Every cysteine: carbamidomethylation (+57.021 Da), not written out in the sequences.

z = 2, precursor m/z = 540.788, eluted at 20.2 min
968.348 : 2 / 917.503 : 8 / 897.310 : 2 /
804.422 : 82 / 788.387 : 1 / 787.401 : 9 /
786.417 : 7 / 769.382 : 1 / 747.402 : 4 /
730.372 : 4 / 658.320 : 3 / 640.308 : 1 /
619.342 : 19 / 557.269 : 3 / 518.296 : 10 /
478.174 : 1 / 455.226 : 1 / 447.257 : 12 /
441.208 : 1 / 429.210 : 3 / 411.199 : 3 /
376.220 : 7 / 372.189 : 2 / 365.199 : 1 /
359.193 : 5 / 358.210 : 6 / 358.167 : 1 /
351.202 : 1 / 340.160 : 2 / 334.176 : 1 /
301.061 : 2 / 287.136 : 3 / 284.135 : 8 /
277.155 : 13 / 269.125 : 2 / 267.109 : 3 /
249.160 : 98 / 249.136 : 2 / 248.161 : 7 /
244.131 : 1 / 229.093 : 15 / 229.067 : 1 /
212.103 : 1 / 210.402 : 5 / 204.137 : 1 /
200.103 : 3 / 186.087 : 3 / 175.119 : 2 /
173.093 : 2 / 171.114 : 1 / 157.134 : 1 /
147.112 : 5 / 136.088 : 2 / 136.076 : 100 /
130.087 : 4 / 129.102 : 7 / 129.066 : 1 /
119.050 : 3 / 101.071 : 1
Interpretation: YIGQTAAQTK
P(correct): 99%
PTMs: none | Monoisotopic mass: 1079.5611 Da | Matched intensity: 85% | Backbone bonds with an ion: 9 of 9 | Protein's organism: Clostridioides difficile | Observed mass: 1079.561 Da | Order not fixed by the main ion series: none
What each peak is: {"101.07": "imm. Q", "129.10": "y1-H2O", "130.09": "y1-NH3", "136.08": "imm. Y", "147.11": "y1", "171.11": "int IG", "173.09": "int TA", "186.09": "int GQ", "200.10": "int AQ", "244.13": "int TAA", "248.16": "y2", "249.16": "a2", "269.13": "int GQT-H2O", "277.16": "b2", "287.14": "int GQT", "334.18": "b3", "358.21": "y3-H2O", "359.19": "y3-NH3", "365.20": "y7-H2O++", "372.19": "int QTAA", "376.22": "y3", "447.26": "y4", "518.30": "y5", "619.34": "y6", "730.37": "y7-NH3", "747.40": "y7", "786.42": "y8-H2O", "787.40": "y8-NH3", "804.42": "y8", "917.50": "y9"}

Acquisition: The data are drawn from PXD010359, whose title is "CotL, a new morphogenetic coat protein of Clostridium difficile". Sample organism: Clostridioides difficile 630. The sample: strain: 630; material: spores; extract: total spore proteins, urea 8 M. Proteins were proteolysed with trypsin. The spectra come from Q Exactive HF, and fragmentation was by HCD.